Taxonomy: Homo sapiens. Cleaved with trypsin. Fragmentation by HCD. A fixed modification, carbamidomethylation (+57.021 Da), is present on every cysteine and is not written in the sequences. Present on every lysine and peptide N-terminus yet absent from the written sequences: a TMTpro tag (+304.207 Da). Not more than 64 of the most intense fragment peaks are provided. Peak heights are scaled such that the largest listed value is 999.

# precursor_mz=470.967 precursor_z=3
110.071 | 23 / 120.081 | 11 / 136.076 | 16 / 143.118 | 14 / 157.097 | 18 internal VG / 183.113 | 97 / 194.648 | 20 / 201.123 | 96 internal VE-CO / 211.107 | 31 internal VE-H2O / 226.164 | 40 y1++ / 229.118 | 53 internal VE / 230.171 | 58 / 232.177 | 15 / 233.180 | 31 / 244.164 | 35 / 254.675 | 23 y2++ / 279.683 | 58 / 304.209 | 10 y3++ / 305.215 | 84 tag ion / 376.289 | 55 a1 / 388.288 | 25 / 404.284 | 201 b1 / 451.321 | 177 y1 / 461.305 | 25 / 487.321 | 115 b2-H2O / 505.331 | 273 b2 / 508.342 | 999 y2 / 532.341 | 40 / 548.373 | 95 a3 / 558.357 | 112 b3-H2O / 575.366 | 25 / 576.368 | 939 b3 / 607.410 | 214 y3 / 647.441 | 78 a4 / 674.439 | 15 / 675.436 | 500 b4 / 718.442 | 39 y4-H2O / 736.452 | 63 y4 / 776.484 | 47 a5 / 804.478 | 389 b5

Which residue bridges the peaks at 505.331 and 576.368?
It works out to 71.037, which fits alanine (A) (residue mass 71.037).

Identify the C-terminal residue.
K = lysine.

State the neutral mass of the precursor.
1409.879 Da, calculated as (m/z − 1.00728) × 3.

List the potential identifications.
- VTAVEVGK - 0.99

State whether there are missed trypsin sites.
Zero missed sites.

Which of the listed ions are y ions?
y1, y2, y3 and y4.

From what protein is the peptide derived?
ATPase MORC2 (MORC2, Q9Y6X9), residues 812 to 819.